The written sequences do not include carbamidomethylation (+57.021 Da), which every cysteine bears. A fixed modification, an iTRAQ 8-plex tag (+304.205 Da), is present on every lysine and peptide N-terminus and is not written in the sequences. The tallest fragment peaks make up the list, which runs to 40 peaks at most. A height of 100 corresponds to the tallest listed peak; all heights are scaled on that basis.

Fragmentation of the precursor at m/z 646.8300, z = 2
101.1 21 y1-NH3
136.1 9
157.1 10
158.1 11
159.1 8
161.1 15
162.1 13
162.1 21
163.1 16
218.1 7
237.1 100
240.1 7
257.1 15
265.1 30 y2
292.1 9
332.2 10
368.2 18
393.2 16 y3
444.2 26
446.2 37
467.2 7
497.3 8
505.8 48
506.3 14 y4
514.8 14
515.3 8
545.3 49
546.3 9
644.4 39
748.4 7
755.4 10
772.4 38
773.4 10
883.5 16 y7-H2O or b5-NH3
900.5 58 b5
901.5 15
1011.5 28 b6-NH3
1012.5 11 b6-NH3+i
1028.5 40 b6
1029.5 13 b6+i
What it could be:
* SM(ox)TM(ox)LQFV (0.99)
Share of listed intensity explained: 29% | Neutral mass: 1291.645 Da

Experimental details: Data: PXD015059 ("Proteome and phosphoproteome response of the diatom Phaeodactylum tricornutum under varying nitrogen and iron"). Species: Phaeodactylum tricornutum. Experimental condition: material: cells; fraction: fraction 1. The measurements were made on LTQ Orbitrap Velos. Low-resolution MS/MS; allow 0.5 m/z on fragment masses.